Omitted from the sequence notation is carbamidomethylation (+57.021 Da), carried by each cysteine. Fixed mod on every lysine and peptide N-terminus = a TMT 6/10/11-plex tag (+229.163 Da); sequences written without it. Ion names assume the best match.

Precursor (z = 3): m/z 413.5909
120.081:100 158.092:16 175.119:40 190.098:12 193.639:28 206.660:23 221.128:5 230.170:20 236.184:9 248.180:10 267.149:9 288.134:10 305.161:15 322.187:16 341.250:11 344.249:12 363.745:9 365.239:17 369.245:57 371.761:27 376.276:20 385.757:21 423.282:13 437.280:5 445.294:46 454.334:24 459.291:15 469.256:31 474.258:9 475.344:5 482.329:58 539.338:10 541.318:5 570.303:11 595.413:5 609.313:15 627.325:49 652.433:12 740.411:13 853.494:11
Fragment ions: 175.119 y(1) +R; 322.187 y(2) +F; 469.256 y(3) +F; 570.303 y(4) +T; 627.325 y(5) +G; 740.411 y(6) +L; 853.494 y(7) +L; 193.639 b(1)^2+ +R; 385.757 b(5)^2+; 459.291 b(6)^2+ +F; 158.092 y(1)-NH3; 305.161 y(2)-NH3; 609.313 y(5)-H2O; 482.329 b(2)-NH3; 595.413 b(3)-NH3; 652.433 b(4)-NH3; 120.081 Imm-F; 230.170 whole tag
Peptide matches: {"RLLGTFFR": "secure, 99%"}
Calculated monoisotopic mass: 1237.7498 Da
Error: +0.8 ppm
Cleavages seen: 7 of 7
Precursor neutral mass: 1237.751 Da

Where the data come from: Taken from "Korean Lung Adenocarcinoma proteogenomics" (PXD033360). Sample species: Homo sapiens. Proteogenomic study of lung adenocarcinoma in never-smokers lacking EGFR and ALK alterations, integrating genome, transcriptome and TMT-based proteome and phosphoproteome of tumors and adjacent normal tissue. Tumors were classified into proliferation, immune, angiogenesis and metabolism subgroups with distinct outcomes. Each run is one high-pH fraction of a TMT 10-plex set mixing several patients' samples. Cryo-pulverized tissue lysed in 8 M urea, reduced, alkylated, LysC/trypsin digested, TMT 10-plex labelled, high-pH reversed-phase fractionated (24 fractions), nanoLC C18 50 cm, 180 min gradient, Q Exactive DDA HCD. Conditions of this sample: material: lung tissue; clinical group: never-smoker lung adenocarcinoma without EGFR or ALK alteration; extract: tryptic peptides, high-pH reversed-phase fraction, global proteome; fraction: 7. Protease: trypsin. The peptide ions were fragmented by HCD; the mass spectrometer was Q Exactive.